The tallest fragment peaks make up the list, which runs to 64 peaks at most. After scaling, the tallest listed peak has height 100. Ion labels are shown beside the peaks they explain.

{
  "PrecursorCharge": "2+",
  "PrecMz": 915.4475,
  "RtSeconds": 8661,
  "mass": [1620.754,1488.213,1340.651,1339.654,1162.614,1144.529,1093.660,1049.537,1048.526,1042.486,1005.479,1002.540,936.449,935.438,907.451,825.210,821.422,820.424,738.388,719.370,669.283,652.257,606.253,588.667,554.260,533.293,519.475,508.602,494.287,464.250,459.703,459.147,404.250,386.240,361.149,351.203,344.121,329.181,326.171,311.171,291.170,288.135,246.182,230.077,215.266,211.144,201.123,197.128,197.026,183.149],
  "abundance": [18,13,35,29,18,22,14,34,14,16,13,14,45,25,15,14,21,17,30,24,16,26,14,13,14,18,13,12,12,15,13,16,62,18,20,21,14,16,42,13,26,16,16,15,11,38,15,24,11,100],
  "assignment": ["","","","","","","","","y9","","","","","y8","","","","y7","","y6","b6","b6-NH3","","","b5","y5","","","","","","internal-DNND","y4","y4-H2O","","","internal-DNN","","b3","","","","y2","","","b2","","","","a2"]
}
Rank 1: PLDNNDLIDTWEGTVK
Conf.: 0.99
Theoretical neutral mass: 1828.8843 Da; Mass error: -2.1 ppm; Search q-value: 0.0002; Precursor neutral mass: 1828.880 Da

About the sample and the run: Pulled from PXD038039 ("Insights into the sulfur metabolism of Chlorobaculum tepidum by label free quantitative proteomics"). Taxonomy: Chlorobaculum tepidum TLS. Experimental condition: material: whole cell lysate; time: 40 hours post incubation. Proteolytic enzyme: trypsin. For these spectra the fragmentation method was HCD.